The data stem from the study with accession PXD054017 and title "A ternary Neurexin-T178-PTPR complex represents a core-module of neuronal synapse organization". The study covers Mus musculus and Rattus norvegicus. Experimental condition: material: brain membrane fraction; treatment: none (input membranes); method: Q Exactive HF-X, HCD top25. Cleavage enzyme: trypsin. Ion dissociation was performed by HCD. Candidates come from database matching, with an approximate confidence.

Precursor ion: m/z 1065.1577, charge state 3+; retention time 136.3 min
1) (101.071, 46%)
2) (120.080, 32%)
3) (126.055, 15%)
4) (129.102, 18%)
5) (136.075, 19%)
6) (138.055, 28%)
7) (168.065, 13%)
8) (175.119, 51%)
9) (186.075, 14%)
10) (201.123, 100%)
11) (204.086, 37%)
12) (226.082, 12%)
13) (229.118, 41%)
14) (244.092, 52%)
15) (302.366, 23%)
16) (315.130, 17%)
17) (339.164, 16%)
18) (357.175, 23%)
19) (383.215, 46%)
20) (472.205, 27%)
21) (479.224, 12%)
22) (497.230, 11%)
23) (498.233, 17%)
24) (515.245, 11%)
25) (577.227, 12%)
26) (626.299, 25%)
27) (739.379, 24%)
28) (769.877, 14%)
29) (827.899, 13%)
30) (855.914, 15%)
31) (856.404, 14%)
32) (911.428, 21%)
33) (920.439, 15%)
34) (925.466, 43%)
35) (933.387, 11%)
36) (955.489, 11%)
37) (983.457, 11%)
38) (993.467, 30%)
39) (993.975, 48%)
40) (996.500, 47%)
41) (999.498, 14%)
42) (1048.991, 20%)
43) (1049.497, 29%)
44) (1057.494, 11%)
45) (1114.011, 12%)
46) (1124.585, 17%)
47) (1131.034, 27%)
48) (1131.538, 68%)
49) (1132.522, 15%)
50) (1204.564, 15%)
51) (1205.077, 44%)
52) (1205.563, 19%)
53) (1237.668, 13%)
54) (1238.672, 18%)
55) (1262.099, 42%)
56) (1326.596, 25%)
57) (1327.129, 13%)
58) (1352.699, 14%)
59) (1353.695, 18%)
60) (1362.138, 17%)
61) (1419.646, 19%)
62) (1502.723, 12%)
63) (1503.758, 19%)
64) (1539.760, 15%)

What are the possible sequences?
{"DLQDAENFFQFQGDADDLKAWLQDAHR": 0.99}

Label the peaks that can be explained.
[(101.071, "Q immonium"), (120.080, "F immonium"), (175.119, "y1"), (201.123, "a2"), (229.118, "b2"), (244.092, "int(QD)"), (315.130, "int(QDA)"), (339.164, "b3-H2O"), (357.175, "b3"), (383.215, "y3"), (472.205, "b4"), (498.233, "y4"), (626.299, "y5"), (739.379, "y6"), (769.877, "y13++"), (855.914, "y15++"), (856.404, "y15++ iso1"), (911.428, "y16-NH3++"), (925.466, "y7"), (933.387, "b8"), (993.467, "y17++"), (993.975, "y17++ iso1"), (996.500, "y8"), (1048.991, "y18-NH3++"), (1049.497, "y18-NH3++ iso1"), (1057.494, "y18++"), (1124.585, "y9"), (1131.034, "y19++"), (1131.538, "y19++ iso1"), (1204.564, "y20++"), (1237.668, "y10"), (1238.672, "y10 iso1"), (1352.699, "y11"), (1353.695, "y11 iso1")]

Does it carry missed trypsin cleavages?
Missed cleavage count: 1; located after K19.

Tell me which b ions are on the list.
b2, b3, b4 and b8.

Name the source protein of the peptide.
Spectrin beta chain, erythrocytic (Sptb, P15508, Mus musculus), residues 730 to 756; it is shared, with other genes numbering 2.